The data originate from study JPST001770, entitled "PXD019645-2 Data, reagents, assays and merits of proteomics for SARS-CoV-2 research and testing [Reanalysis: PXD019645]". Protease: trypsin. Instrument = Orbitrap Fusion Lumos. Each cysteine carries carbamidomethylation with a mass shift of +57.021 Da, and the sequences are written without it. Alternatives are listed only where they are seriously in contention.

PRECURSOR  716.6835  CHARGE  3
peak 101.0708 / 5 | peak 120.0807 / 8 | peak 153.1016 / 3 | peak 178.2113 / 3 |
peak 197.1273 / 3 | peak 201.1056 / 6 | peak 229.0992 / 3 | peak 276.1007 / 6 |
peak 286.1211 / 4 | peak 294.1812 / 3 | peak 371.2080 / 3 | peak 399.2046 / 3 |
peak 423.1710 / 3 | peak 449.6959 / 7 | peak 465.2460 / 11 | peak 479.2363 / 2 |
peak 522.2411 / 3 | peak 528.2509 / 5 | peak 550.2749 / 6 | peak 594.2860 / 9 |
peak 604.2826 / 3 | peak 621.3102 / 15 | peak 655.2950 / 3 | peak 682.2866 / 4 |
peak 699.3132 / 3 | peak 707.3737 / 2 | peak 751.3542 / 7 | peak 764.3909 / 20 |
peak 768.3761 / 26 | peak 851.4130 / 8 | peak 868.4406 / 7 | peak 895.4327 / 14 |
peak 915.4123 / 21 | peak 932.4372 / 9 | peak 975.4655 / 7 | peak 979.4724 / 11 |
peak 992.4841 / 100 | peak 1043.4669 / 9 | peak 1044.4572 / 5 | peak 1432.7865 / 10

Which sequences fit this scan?
* LNHNAAFM[+15.9949]QIPMGLEGNFK (99%)

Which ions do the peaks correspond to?
y2 (294.1812), y4 (465.2460), y5 (594.2860), y6 (707.3737), y7 (764.3909), y8 (895.4327), y9 (992.4841), b4 (479.2363), b5 (550.2749), b6 (621.3102), b7 (768.3761), b8 (915.4123), b9 (1043.4669), b9++ (522.2411), y9-NH3 (975.4655), b6-NH3 (604.2826), b7-NH3 (751.3542), b8-CH4SO (851.4130), b8-NH3++ (449.6959), b9-CH4SO (979.4724), int(PM-CO) (201.1056), int(PM) (229.0992), int(M[+15.9949]Q) (276.1007), int(PMG) (286.1211), int(IPMG) (399.2046), int(FM[+15.9949]Q) (423.1710), int(PMGLE) (528.2509), Q immonium (101.0708), F immonium (120.0807)

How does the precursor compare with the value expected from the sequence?
Computed m/z 716.6837, giving -0.3 ppm error.

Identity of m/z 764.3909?
The ion observed at m/z 764.3909 is y7. It represents the last 7 residues (GLEGNFK), charge 1+.